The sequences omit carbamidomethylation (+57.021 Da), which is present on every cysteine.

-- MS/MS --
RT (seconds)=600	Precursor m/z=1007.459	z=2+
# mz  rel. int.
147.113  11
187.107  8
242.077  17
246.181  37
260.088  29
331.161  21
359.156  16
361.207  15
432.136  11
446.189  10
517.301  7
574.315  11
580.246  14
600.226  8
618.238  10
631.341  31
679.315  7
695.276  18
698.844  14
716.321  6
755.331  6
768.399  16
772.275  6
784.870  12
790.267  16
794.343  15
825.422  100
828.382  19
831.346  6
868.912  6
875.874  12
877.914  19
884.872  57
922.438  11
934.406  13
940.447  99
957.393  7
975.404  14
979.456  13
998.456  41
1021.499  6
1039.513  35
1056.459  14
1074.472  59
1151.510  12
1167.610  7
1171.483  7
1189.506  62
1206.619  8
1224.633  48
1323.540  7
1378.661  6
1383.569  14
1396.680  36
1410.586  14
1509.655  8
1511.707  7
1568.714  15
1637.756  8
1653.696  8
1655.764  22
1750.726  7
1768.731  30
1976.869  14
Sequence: GSDVSGDGDGKVN[Deamidated]GHGGGVDVK (0.99)
Modifications: deamidation on N13
Chemical formula: C80H128N26O35
Monoisotopic mass: 2012.9035 Da
Explained intensity: 87%
Cleavages seen: 17 of 21
Protein match: BTB domain-containing protein (SMACR_07310, A0A8S8ZHR1)
Residues: 1529-1550
Protein's organism: Sordaria macrospora
Residues whose order the peaks leave open: G1-D3, G8-D9, G18-V19
Matched peaks:
- 147.11: y1
- 246.18: y2
- 361.21: y3
- 517.30: y5
- 574.32: y6
- 631.34: y7
- 768.40: y8
- 825.42: y9
- 940.45: y10
- 1039.51: y11
- 1167.61: y12
- 1224.63: y13
- 1396.68: y15
- 698.84: y15^2
- 1511.71: y16
- 1568.71: y17
- 784.87: y17^2
- 1655.76: y18
- 828.38: y18^2
- 877.91: y19^2
- 260.09: b3
- 359.16: b4
- 446.19: b5
- 618.24: b7
- 975.40: b11
- 1074.47: b12
- 1189.51: b13
- 1383.57: b15
- 1653.70: b19
- 1768.73: b20
- 884.87: b20^2
- 934.41: b21^2
- 922.44: y10-H2O
- 1021.50: y11-H2O
- 1206.62: y13-H2O
- 1378.66: y15-H2O
- 1637.76: y18-H2O
- 868.91: y19-H2O^2
- 242.08: b3-H2O
- 600.23: b7-H2O
- 772.28: b9-H2O
- 957.39: b11-H2O
- 1056.46: b12-H2O
- 1171.48: b13-H2O
- 1750.73: b20-H2O
- 875.87: b20-H2O^2
- 331.16: a4
- 998.46: precursor-H2O^2
- 187.11: VS internal

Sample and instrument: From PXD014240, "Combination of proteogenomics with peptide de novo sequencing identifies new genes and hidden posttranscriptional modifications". The sample was sourced from Sordaria macrospora. Conditions of this sample: strain: R19027 (wild type); genotype: wild type; genome: PRJNA391581; material: mycelium; time: 7 days; medium: BMM liquid medium; method: trypsin digestion, pH 8. Enzyme: trypsin.